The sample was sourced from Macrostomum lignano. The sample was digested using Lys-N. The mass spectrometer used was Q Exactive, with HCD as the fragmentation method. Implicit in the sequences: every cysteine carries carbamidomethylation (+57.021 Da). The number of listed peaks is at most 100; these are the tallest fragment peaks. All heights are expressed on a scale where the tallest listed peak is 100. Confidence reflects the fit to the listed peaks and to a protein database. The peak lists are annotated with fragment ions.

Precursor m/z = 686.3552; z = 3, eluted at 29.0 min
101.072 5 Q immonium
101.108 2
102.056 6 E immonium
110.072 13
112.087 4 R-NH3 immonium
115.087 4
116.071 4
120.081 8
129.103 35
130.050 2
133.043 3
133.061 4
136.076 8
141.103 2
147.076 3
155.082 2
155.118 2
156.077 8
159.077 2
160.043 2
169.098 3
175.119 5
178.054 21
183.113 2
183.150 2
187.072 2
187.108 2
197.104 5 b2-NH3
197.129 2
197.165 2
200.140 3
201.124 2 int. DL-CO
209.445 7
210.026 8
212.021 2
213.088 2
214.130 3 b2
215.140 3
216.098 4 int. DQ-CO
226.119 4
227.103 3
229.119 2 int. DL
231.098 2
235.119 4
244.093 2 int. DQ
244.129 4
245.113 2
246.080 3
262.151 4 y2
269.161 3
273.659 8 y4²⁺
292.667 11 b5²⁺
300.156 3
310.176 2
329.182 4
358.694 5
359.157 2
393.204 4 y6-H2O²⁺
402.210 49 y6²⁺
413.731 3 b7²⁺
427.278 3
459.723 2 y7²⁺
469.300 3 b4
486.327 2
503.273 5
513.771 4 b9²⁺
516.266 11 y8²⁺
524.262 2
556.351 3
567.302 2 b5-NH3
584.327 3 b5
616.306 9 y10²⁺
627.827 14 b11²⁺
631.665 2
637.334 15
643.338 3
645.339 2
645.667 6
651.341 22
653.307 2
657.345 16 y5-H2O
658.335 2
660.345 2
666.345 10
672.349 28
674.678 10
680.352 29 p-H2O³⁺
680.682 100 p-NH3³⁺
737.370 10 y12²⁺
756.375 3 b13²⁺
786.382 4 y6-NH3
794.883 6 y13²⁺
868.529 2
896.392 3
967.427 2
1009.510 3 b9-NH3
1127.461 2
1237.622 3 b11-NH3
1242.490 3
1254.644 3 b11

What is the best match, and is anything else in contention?
#1 GRVRDLEAELDQEQRRS | 99%

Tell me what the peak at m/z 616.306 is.
The ion at m/z 616.306 is y10²⁺, corresponding to the last 10 residues (AELDQEQRRS), charge 2+.